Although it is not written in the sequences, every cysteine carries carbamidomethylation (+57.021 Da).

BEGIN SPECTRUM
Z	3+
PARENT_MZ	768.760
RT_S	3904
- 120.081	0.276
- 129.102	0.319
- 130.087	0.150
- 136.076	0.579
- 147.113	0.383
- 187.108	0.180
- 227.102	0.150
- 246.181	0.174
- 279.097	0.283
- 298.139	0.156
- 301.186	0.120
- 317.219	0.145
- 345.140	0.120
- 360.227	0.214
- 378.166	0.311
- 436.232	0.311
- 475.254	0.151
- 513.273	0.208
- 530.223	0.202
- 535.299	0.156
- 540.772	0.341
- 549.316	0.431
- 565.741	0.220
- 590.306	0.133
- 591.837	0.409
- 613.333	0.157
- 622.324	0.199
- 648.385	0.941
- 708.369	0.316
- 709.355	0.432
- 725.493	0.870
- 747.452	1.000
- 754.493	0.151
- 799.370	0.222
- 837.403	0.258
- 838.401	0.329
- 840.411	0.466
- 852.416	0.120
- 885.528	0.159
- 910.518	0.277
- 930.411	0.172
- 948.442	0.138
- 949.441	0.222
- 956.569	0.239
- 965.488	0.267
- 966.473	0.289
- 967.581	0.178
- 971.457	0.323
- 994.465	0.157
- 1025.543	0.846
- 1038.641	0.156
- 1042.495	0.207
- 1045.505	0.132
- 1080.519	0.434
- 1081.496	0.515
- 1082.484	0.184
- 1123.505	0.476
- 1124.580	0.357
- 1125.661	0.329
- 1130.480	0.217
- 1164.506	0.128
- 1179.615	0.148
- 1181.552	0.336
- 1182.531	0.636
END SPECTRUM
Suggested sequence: FKDKDFALDVSANQPVLVAVK
Confidence: 0.90
Calculated mass: 2303.2525 Da | Explained intensity: 19% | Organism: Mus musculus | Precursor neutral mass: 2303.258 Da | Order not fixed by the main ion series: F1-A7, L8-D9, A12-Q14, P15-V18
Fragment matches: 725.493 [y7] | 147.113 [y1] | 540.772 [b9++] | 1125.661 [y11] | 129.102 [y1-H2O] | 120.081 [F immonium] | 246.181 [y2] | 1038.641 [y10] | 130.087 [y1-NH3] | 1179.615 [b10] | 317.219 [y3] | 590.306 [b10++] | 852.416 [b7]
Probably mixed in: GAHGIIVVYDVTDQESFNNVK, charge 3, m/z 769.05; its peaks: 360.227 [y3] | 436.232 [b5] | 549.316 [b6] | 648.385 [b7] | 708.369 [y6] | 747.452 [b8] | 910.518 [b9] | 1025.543 [b10] | 1181.552 [y10]

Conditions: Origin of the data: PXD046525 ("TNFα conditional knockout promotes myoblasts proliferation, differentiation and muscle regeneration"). The sample material stems from Mus musculus. Experimental condition: material: primary myoblasts; genotype: floxed control (Tnf flox); time: 2 days differentiation; extract: cytoplasmic protein fraction. The proteins were cleaved with trypsin. Mass spectrometer: Orbitrap Exploris 480. Fragmentation method: HCD.